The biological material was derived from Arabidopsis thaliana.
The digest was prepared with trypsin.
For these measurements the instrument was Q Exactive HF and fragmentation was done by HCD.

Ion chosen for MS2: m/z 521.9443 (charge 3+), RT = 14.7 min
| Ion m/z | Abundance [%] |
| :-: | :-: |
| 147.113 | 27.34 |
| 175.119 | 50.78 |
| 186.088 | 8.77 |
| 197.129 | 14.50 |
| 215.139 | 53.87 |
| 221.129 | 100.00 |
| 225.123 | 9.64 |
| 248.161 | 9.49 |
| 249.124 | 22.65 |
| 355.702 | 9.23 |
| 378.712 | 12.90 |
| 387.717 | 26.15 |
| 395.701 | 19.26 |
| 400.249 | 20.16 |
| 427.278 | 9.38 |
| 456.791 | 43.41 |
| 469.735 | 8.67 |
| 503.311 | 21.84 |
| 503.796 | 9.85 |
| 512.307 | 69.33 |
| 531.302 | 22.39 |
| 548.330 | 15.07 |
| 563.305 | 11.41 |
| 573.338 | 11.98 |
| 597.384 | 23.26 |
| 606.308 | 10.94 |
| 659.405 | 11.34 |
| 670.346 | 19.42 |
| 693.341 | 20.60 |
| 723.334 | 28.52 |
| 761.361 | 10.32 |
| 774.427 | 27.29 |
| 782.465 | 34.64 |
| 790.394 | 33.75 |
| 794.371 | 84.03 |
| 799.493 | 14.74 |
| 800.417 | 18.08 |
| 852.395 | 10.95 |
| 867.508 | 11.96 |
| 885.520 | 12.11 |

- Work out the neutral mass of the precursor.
  Using (m/z − 1.00728) × 3, the mass is 1562.811 Da.

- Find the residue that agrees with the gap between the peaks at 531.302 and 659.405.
  The match is lysine (K): gap 128.103, residue mass 128.095.

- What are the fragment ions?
  y1 = 147.113, y2 = 248.161, y6 = 606.308, y7 = 693.341, y8 = 790.394, y8^2+ = 395.701, b5 = 531.302, b6 = 659.405, b7 = 774.427, b7^2+ = 387.717, b7-18^2+ = 378.712, a5 = 503.311

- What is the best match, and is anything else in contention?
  {"RLGGFKDPSSEAATK": "99%"}

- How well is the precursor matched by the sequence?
  Calculated m/z 521.9424 implies an error of +3.7 ppm.